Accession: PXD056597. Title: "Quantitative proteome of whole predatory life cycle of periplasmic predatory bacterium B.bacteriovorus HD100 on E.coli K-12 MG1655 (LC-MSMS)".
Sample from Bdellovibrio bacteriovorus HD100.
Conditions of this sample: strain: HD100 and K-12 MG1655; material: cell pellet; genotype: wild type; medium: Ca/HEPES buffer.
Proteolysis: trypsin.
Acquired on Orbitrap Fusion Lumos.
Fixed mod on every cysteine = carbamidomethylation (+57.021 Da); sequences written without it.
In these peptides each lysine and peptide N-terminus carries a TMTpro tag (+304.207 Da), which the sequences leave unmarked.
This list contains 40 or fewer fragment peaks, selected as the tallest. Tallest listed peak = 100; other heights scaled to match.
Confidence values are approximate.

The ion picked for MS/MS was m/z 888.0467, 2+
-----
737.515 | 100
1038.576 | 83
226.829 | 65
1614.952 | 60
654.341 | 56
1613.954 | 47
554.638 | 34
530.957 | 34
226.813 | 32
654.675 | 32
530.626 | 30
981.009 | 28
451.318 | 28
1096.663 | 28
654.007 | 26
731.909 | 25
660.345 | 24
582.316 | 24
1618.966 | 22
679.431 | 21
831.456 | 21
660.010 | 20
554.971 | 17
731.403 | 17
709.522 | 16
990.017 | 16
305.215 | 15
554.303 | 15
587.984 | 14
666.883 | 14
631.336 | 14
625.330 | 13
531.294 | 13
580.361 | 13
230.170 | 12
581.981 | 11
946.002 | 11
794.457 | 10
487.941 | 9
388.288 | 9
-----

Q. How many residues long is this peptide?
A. Residue count: 7.

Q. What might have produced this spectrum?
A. KPFDVEK
Reliability: 0.98

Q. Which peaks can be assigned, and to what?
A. 451.318 is y1, 580.361 is y2, 679.431 is y3, 794.457 is y4, 1038.576 is y6, 737.515 is b1, 1096.663 is b4, 709.522 is a1, 305.215 is tag ion